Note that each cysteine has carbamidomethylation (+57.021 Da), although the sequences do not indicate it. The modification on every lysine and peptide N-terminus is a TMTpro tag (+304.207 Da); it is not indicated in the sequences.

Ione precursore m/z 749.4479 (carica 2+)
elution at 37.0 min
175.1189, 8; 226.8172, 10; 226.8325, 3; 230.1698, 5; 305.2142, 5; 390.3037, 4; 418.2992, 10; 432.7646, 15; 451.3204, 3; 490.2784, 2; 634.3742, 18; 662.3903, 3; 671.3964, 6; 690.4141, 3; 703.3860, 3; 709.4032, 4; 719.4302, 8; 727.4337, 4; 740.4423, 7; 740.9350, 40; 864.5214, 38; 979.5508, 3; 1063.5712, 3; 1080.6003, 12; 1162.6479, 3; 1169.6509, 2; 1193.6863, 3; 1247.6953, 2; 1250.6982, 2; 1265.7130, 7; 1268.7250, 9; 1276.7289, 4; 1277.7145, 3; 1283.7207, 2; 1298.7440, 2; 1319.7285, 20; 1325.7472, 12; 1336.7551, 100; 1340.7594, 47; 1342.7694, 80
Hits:
1) ITDKQER [95%]
Modified residues: only the fixed ones
Calculated monoisotopic mass: 1496.8808 Da
Error: +0.3 ppm
Matched intensity: 33%
Bonds covered: 4 of 6
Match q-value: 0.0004
Observed mass: 1496.881 Da
Assignments:
* 175.1189 = y1
* 305.2142 = cleaved tag
* 390.3037 = a1
* 418.2992 = b1
* 432.7646 = y4²⁺
* 490.2784 = y5²⁺
* 634.3742 = b3
* 662.3903 = b6²⁺
* 690.4141 = internal KQE
* 740.4423 = precursor-H2O²⁺
* 740.9350 = precursor-NH3²⁺
* 864.5214 = y4
* 979.5508 = y5
* 1063.5712 = y6-NH3
* 1080.6003 = y6

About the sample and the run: The protease here was trypsin. What were the spectra measured on? Orbitrap Fusion Lumos.